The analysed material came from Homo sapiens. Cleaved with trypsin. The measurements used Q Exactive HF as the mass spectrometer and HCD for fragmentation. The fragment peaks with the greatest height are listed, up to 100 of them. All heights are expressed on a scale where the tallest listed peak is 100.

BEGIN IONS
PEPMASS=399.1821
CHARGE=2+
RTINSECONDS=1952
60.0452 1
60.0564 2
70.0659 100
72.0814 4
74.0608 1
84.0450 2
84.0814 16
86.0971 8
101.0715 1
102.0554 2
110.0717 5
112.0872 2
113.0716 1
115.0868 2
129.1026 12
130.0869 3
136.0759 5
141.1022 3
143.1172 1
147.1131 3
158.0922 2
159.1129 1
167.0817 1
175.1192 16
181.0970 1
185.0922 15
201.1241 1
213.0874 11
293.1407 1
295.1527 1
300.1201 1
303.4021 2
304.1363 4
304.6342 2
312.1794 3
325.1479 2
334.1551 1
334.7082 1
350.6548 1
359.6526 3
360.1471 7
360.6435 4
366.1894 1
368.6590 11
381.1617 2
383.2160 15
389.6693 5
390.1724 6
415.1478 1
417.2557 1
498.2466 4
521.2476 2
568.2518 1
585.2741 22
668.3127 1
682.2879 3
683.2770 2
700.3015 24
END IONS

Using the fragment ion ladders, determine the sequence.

Since the precursor at m/z 399.1821 has charge 2+, its neutral mass is 796.350 Da.

y series, C-terminal end first, starting from the mass of water plus a proton (19.018):
y1 175.1192: +156.1014 = R
y2 312.1794: +137.0602 = H
y3 383.2160: +71.0366 = A
y4 498.2466: +115.0306 = D
y5 585.2741: +87.0275 = S
y6 700.3015: +115.0274 = D
MH+ exceeds the last y ion by 97.06, corresponding to P

b series, N-terminal residue first, counted from a proton (1.007):
b2 213.0874: +212.0801 = maybe D + P; order not shown
b3 300.1201: +87.0327 = S
b4 415.1478: +115.0277 = D
Between the last b ion and the whole peptide (MH+ - H2O): 364.20 = residues left unassigned

The match is the peptide PDSDAHR. Its calculated mass is 796.346 Da.

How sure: 0.99
Fragment assignments: 60.0452 imm. S, 70.0659 imm. P, 110.0717 imm. H, 112.0872 imm. R-17, 158.0922 y1-17, 175.1192 y1, 185.0922 a2, 213.0874 b2, 293.1407 y5(2+), 295.1527 y2-17, 300.1201 b3, 312.1794 y2, 350.6548 y6(2+), 366.1894 y3-17, 383.2160 y3, 390.1724 prec-18(2+), 415.1478 b4, 498.2466 y4, 568.2518 y5-17, 585.2741 y5, 682.2879 y6-18, 683.2770 y6-17, 700.3015 y6